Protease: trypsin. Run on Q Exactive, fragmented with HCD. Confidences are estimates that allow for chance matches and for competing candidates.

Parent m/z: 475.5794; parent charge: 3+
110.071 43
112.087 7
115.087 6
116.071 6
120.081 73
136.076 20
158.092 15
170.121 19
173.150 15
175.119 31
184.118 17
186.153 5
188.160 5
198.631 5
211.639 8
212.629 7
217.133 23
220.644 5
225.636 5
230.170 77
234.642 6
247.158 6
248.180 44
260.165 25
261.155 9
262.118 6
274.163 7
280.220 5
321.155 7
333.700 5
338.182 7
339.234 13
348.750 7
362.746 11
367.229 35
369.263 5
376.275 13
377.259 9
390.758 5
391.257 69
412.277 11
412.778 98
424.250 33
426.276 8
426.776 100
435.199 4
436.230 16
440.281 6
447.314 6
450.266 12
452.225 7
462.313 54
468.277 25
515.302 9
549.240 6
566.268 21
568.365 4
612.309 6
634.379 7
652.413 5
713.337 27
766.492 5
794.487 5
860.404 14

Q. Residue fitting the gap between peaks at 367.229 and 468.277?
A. The difference is 101.048, which corresponds to threonine (T), residue mass 101.048.

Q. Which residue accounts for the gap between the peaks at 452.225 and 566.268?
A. Subtraction gives 114.043, which matches the residue mass of asparagine (N) (114.043).

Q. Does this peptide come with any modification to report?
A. Yes, namely a TMT 6/10/11-plex tag on the N-terminus.

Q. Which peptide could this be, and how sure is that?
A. [+229.1629]-HTPFFNNYR - very high

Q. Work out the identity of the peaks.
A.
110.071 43 immonium H
112.087 7 immonium R-NH3
115.087 6 ?
116.071 6 ?
120.081 73 immonium F
136.076 20 immonium Y
158.092 15 y1-NH3
170.121 19 ?
173.150 15 ?
175.119 31 y1
184.118 17 b1^2
186.153 5 ?
188.160 5 ?
198.631 5 ?
211.639 8 ?
212.629 7 ?
217.133 23 ?
220.644 5 ?
225.636 5 b2-H2O^2
230.170 77 tag ion
234.642 6 b2^2
247.158 6 ?
248.180 44 ?
260.165 25 ?
261.155 9 ?
262.118 6 ?
274.163 7 b3-H2O^2
280.220 5 ?
321.155 7 y2-NH3
333.700 5 ?
338.182 7 y2
339.234 13 a1
348.750 7 ?
362.746 11 ?
367.229 35 b1
369.263 5 ?
376.275 13 ?
377.259 9 ?
390.758 5 ?
391.257 69 ?
412.277 11 ?
412.778 98 ?
424.250 33 ?
426.276 8 ?
426.776 100 ?
435.199 4 y3-NH3
436.230 16 ?
440.281 6 a2
447.314 6 ?
450.266 12 b2-H2O
452.225 7 y3
462.313 54 ?
468.277 25 b2
515.302 9 ?
549.240 6 y4-NH3
566.268 21 y4
568.365 4 ?
612.309 6 ?
634.379 7 ?
652.413 5 ?
713.337 27 y5
766.492 5 ?
794.487 5 ?
860.404 14 y6